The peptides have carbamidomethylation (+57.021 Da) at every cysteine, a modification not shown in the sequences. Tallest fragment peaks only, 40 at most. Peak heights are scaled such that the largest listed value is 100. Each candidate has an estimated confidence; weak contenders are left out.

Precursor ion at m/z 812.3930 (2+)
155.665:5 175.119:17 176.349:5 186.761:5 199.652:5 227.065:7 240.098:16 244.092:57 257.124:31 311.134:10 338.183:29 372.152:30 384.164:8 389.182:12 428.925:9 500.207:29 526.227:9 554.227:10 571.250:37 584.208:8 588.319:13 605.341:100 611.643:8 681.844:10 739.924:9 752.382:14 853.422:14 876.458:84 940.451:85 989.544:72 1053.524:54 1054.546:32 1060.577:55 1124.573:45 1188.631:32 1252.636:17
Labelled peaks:
* 175.119 = y_1
* 227.065 = b_2-NH3
* 244.092 = b_2
* 257.124 = QQ internal
* 338.183 = y_2
* 372.152 = b_3
* 500.207 = b_4
* 554.227 = b_5-NH3
* 571.250 = b_5
* 588.319 = y_5-NH3
* 605.341 = y_5
* 681.844 = y_12-H2O++
* 752.382 = y_6
* 853.422 = y_7
* 876.458 = y_8-CH4SO
* 940.451 = y_8
* 989.544 = y_9-CH4SO
* 1053.524 = y_9
* 1060.577 = y_10-CH4SO
* 1124.573 = y_10
* 1188.631 = y_11-CH4SO
* 1252.636 = y_11
Putative IDs:
1. DQQQAISTM(+15.99)PGIYR 99%
Modifications: oxidation on M9; Formula: C68H110N20O24S; Calculated mass: 1622.7723 Da; Error: -0.5 ppm; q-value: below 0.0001; Protein: Delta-aminolevulinic acid dehydratase (hemB, Q6MHU2); Residues: 53-66; Taxon: Bdellovibrio bacteriovorus; Residues the ladder does not order: D1-Q2, P10-I12

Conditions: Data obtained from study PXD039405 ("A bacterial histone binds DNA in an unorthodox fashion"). Conditions of this sample: organism: Bdellovibrio bacteriovorus; material: cells; extract: whole cell extract; method: Q Exactive, HCD, 120 min gradient. Proteins were proteolysed with trypsin. Dissociation method: HCD.